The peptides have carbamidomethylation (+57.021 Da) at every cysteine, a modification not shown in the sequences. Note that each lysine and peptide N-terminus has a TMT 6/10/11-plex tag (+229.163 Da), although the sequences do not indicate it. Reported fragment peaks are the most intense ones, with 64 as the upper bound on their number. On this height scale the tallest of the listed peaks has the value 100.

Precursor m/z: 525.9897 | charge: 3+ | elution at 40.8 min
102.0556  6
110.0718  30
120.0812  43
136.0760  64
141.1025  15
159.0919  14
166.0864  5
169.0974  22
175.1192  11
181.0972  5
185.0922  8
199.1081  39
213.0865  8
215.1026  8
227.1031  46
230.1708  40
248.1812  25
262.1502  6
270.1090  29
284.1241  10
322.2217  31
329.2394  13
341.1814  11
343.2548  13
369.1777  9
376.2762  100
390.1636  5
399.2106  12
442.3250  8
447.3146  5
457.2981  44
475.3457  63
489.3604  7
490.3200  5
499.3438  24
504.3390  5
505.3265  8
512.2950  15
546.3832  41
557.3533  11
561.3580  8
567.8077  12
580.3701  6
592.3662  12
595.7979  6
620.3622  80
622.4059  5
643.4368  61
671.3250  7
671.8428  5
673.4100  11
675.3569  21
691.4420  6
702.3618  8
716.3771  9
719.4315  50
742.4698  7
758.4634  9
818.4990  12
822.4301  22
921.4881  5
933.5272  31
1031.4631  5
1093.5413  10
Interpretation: VQYVVDPAVK, 0.99
Modifications: only the fixed ones | Formula: C68[13C]8H124N14[15N]2O19 | Precursor error: +2.2 ppm | Matched intensity: 57% | Backbone bonds with an ion: 9 of 9 | Taxon: Rattus norvegicus | Precursor neutral mass: 1574.947 Da
Peak assignments: 376.2762: y1, 475.3457: y2, 546.3832: y3, 643.4368: y4, 322.2217: y4++, 758.4634: y5, 329.2394: b1, 457.2981: b2, 620.3622: b3, 719.4315: b4, 818.4990: b5, 933.5272: b6, 592.3662: a3, 141.1025: int(PA-CO), 169.0974: int(PA), 185.0922: int(DP-CO), 213.0865: int(DP), 215.1026: int(VD), 284.1241: int(DPA), 136.0760: imm. Y, 230.1708: cleaved tag

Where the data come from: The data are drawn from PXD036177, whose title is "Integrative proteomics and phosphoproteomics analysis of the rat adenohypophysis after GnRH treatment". Biological source: Rattus norvegicus. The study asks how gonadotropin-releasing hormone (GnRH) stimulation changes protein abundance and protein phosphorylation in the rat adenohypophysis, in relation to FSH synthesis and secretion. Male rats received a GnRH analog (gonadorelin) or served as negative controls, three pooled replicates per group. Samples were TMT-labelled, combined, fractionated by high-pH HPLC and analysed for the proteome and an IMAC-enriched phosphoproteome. Peptides were generated by digestion with trypsin. Acquired on Q Exactive HF with HCD.